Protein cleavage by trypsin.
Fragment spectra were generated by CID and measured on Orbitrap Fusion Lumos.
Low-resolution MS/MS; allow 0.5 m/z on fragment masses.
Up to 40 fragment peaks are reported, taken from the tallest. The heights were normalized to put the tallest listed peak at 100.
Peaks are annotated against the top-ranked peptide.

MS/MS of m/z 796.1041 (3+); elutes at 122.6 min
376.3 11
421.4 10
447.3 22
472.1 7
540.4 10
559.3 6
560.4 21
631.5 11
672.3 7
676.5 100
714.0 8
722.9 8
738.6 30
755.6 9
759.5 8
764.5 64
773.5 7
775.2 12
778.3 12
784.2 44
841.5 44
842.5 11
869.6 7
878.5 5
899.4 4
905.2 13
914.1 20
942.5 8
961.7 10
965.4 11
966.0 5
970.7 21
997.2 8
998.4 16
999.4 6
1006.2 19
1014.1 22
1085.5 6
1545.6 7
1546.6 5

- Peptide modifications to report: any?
  Yes, this peptide carries a TMT 6/10/11-plex tag on the N-terminus and a TMT 6/10/11-plex tag on K20.

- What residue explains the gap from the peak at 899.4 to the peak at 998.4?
  The step is 99.0; valine (V) has residue mass 99.1 and matches it.

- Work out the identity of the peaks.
  y1 376.3 | y6²⁺ 421.4 | y2 447.3 | b4 559.3 | y3 560.4 | y4 631.5 | b12²⁺ 672.3 | b13-H2O²⁺ 714.0 | b13²⁺ 722.9 | b14-H2O²⁺ 764.5 | b14²⁺ 773.5 | y6 841.5 | y6 iso1 842.5 | b16-H2O²⁺ 869.6 | b16²⁺ 878.5 | b7 899.4 | b17²⁺ 914.1 | y7 942.5 | b18-H2O²⁺ 961.7 | b18²⁺ 970.7 | b19-H2O²⁺ 997.2 | b8 998.4 | b8 iso1 999.4 | b19²⁺ 1006.2 | b9 1085.5 | b14 1545.6 | b14 iso1 1546.6

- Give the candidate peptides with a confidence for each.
  * (+229.16)-NGASPNEVSSNGTTPLAIAK(+229.16), firm, 99%

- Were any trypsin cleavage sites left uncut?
  No site was missed.

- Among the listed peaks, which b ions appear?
  b4, b7, b8, b9, b12, b13, b14, b16, b17, b18 and b19.